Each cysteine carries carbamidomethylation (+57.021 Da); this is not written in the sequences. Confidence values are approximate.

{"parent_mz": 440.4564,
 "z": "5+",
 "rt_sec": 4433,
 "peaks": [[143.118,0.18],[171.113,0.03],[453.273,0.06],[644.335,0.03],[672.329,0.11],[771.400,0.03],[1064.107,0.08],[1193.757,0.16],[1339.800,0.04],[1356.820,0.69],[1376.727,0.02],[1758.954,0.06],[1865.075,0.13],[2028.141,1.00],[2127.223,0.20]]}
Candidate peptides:
1) AVLRTDGEPRARLGALLARY, low
Neutral mass: 2197.246 Da
Annotated peaks:
y12	1356.820
y16	1758.954
y18 +LR	2028.141
y19 +V	2127.223
y19++	1064.107
b2 +AV	171.113
y12-NH3	1339.800
a2	143.118

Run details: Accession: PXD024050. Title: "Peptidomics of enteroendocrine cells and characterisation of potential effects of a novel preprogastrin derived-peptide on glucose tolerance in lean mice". The sample was taken from Mus musculus. Which protease was used? None; the peptides were measured undigested. The mass spectrometer used for acquisition was Q Exactive.